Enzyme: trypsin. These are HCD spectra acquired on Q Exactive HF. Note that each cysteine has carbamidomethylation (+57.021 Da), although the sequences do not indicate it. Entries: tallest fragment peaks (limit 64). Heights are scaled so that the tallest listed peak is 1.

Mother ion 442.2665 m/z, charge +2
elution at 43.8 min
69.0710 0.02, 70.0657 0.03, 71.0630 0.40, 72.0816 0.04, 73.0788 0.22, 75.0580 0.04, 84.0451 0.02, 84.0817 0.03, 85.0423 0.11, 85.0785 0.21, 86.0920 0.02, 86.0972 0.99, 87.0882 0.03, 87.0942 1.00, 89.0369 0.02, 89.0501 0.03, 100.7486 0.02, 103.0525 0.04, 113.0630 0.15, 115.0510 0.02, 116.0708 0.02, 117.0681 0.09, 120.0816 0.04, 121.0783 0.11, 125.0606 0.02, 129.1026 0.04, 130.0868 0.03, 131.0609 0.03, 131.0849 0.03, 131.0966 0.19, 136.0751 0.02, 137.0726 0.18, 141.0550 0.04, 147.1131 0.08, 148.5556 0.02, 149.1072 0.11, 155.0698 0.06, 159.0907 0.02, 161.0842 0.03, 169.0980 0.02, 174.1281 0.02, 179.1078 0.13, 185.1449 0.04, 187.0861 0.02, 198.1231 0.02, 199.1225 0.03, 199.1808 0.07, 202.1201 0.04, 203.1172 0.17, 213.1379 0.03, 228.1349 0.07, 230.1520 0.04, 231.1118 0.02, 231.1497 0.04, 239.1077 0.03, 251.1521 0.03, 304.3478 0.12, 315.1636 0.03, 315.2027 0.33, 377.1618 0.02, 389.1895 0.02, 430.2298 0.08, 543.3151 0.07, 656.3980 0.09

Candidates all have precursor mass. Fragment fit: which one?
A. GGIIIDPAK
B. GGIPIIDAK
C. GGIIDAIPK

A

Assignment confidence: near certain
Labelled peaks: 147.1131 [y(1) +K], 315.2027 [y(3) +PA], 430.2298 [y(4) +D], 543.3151 [y(5) +I], 656.3980 [y(6) +I], 115.0510 [b(2) +GG], 228.1349 [b(3) +I], 129.1026 [y(1)-18], 130.0868 [y(1)-17], 70.0657 [imm(P)], 84.0817 [imm(K-17)], 86.0972 [imm(L/I)]